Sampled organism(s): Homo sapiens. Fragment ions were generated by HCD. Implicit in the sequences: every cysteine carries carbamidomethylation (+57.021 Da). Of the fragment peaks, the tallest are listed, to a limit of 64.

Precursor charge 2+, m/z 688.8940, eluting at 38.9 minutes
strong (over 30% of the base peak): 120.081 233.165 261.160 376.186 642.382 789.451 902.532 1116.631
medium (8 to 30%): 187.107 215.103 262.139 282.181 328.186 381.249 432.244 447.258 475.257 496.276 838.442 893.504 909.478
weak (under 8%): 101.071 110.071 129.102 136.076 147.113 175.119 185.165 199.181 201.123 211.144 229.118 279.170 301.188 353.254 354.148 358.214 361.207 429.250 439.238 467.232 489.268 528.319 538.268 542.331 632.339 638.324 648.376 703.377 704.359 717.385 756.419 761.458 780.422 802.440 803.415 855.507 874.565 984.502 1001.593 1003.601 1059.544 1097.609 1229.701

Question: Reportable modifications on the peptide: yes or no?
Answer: Modifications to report: none.

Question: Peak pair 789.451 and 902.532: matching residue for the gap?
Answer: Taking the difference yields 113.081, in agreement with leucine or isoleucine (L/I), residue mass 113.084.

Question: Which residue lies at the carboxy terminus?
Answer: Lysine (K)

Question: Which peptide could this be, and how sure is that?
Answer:
* FLDVLFPLAVDK, high

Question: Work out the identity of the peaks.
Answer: y1 +K at 147.113, y2 +D at 262.139, y3 +V at 361.207, y4 +A at 432.244, y6 +PL at 642.382, y7 +F at 789.451, y8 +L at 902.532, y9 +V at 1001.593, y10 +D at 1116.631, y11 +L at 1229.701, b2 +FL at 261.160, b3 +D at 376.186, b4 +V at 475.257, y1-H2O at 129.102, a2 at 233.165, a4 at 447.258, int. DV-CO at 187.107, int. LD-CO at 201.123, int. PL at 211.144, int. DV at 215.103, int. LD at 229.118, int. PLA at 282.181, int. LDV at 328.186, int. LFP at 358.214, int. PLAV at 381.249, int. FPLA at 429.250, int. PLAVD at 496.276, immonium F at 120.081

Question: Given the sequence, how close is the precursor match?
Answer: Error -1.2 ppm vs. calculated m/z 688.8948.

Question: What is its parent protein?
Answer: UDP-glucose:glycoprotein glucosyltransferase 2 (UGGT2, Q9NYU1), residues 1317 to 1328.